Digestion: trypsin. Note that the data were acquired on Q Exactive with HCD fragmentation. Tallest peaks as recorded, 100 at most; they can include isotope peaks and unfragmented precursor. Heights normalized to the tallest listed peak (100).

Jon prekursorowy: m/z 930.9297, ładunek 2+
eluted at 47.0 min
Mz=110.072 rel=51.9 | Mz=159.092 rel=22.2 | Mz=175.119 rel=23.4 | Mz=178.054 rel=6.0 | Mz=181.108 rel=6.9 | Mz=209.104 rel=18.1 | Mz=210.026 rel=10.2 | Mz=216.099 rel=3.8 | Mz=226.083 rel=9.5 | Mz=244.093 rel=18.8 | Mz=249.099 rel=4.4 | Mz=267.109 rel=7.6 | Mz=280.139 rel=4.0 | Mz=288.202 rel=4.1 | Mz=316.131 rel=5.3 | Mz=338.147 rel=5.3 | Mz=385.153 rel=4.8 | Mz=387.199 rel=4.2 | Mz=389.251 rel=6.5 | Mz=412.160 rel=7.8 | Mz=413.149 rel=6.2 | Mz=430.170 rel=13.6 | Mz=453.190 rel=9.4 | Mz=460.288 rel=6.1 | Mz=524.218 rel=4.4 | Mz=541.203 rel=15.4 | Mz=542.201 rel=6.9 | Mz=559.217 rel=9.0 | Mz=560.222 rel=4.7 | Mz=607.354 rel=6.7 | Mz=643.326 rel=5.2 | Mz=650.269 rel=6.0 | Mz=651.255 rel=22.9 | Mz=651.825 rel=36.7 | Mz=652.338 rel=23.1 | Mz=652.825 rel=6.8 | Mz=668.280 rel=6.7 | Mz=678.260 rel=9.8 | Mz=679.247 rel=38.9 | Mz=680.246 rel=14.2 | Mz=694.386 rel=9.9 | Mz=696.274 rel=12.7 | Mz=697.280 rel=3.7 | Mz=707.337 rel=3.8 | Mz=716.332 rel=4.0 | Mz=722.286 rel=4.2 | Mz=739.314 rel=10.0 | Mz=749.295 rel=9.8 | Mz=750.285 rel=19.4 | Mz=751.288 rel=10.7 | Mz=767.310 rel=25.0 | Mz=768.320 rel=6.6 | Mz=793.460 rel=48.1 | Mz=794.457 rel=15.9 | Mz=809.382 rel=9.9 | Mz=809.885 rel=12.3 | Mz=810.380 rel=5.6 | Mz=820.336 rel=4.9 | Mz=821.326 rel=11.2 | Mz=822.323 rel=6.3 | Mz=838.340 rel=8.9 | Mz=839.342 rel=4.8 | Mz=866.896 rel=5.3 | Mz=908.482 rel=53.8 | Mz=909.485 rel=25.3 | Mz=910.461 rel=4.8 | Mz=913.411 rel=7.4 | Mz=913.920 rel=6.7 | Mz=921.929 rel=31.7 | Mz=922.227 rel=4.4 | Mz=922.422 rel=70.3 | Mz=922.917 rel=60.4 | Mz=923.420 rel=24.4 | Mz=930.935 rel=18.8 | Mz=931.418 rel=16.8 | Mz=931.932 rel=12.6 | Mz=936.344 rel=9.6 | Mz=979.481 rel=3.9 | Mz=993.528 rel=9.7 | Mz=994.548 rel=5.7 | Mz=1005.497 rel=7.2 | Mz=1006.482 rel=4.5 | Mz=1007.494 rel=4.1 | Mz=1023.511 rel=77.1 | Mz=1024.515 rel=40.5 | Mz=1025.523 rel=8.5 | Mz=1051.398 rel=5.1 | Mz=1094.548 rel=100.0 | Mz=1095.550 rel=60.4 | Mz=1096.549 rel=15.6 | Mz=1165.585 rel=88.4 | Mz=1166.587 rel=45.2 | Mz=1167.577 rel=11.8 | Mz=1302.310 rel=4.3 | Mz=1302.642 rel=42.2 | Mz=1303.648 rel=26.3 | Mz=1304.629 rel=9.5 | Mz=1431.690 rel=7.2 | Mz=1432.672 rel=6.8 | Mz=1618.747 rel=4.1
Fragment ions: 175.119 y1+, 288.202 y2+, 389.251 y3+, 460.288 y4+, 607.354 y5+, 694.386 y6+, 793.460 y7+, 908.482 y8+, 1023.511 y9+, 1094.548 y10+, 1165.585 y11+, 1302.642 y12+, 651.825 y12++, 1431.690 y13+, 809.382 y14++, 866.896 y15++, 244.093 b2+, 430.170 b3+, 559.217 b4+, 696.274 b5+, 767.310 b6+, 838.340 b7+, 1005.497 y9-H2O+, 1006.482 y9-NH3+, 707.337 y13-H2O++, 226.083 b2-H2O+, 412.160 b3-H2O+, 413.149 b3-NH3+, 541.203 b4-H2O+, 678.260 b5-H2O+, 679.247 b5-NH3+, 749.295 b6-H2O+, 750.285 b6-NH3+, 820.336 b7-H2O+, 821.326 b7-NH3+, 936.344 b8-NH3+, 216.099 a2+, 668.280 a5+, 739.314 a6+, 921.929 prec-H2O++, 922.422 prec-NH3++, 930.935 prec++, 181.108 internal-HA-CO, 209.104 internal-HA, 249.099 internal-EH-H2O, 267.109 internal-EH, 280.139 internal-HAA, 316.131 internal-WE, 338.147 internal-EHA, 453.190 internal-WEH, 110.072 H immonium, 159.092 W immonium, 560.222 b4+ isotope, 680.246 b5-NH3+ isotope, 697.280 b5+ isotope, 751.288 b6-NH3+ isotope, 794.457 y7+ isotope, 809.885 y14++ isotope, 810.380 y14++ 2nd isotope, 822.323 b7-NH3+ isotope, 839.342 b7+ isotope, 909.485 y8+ isotope, 922.917 prec-NH3++ isotope, 923.420 prec-NH3++ 2nd isotope, 1024.515 y9+ isotope, 1025.523 y9+ 2nd isotope, 1095.550 y10+ isotope, 1096.549 y10+ 2nd isotope, 1166.587 y11+ isotope, 1303.648 y12+ isotope
Hits:
1. QDWEHAAN(deam)DVSFATIR | 99%
PTMs: deamidation on N8; Molecular formula: C81H117N23O28; Calculated mass: 1859.8438 Da; Bonds covered: 15 of 15; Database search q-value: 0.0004; Protein: Signal transducer and activator of transcription 1-alpha/beta (STAT1, P42224); Location: 41-56; Taxon: Homo sapiens; Precursor neutral mass: 1859.845 Da; Residues whose order the peaks leave open: none